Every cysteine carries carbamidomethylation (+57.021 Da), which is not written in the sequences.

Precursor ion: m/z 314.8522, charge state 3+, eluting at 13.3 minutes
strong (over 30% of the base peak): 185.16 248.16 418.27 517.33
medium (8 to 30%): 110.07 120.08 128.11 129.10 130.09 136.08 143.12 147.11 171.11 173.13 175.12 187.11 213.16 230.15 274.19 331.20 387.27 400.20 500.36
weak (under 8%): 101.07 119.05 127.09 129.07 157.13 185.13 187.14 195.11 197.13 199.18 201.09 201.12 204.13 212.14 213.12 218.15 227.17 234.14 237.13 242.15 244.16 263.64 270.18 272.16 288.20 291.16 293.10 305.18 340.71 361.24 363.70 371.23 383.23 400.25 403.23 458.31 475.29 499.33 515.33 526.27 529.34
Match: YVHVIPSK
Est. probability: 0.90
Modifications: none
Calculated monoisotopic mass: 941.5335 Da
Mass error: +1.4 ppm
Explained intensity: 18%
Bonds covered: 5 of 7
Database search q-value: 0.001
Precursor neutral mass: 941.535 Da
Fragment ions: {"H immonium": 110.07, "y1-H2O": 129.10, "y1-NH3": 130.09, "Y immonium": 136.08, "y1": 147.11, "y2": 234.14, "y3": 331.20, "y6 2+": 340.71, "b3": 400.20}

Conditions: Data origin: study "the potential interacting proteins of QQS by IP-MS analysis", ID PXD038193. The sample analysed here came from Arabidopsis thaliana. The protease used was trypsin. Mass spectrometer: LTQ. Fragmentation method: HCD.